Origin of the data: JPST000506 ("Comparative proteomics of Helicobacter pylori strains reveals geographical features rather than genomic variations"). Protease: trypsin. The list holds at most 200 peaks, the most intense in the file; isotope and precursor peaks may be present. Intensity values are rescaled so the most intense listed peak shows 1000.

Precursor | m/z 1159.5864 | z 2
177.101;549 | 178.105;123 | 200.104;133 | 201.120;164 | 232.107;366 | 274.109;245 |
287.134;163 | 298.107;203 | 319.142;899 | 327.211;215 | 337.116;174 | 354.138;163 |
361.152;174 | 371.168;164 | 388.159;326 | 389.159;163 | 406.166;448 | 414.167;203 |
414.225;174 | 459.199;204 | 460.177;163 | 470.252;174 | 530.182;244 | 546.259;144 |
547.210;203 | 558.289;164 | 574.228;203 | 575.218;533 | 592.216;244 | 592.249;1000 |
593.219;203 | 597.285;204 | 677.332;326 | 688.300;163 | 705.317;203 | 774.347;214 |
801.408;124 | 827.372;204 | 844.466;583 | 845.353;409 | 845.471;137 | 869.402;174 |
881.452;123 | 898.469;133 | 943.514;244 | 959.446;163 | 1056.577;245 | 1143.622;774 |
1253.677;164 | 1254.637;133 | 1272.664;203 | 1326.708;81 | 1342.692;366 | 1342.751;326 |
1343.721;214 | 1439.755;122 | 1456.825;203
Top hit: [Carbamidomethyl]-FNSADISALAQSLVNQQVEVK
Confidence in the match: weak
Peak identities: 319.142 is b2+, 1143.622 is y10+, 844.466 is y7+, 177.101 is a1+, 575.218 is b5-NH3+, 406.166 is b3+, 388.159 is b3-H2O+, 1342.751 is y12+, 943.514 is y8+, 774.347 is b7-H2O+, 459.199 is b4-H2O+, 574.228 is b5-H2O+, 705.317 is b6+, 371.168 is internal-NQQ, 1253.677 is y11-H2O+, 287.134 is internal-AQS, 389.159 is b3-H2O+ iso1, 460.177 is b4-NH3+, 688.300 is b6-NH3+, 959.446 is b9-NH3+, 845.471 is y7+ iso1, 200.104 is internal-AQ, 178.105 is a1+ iso1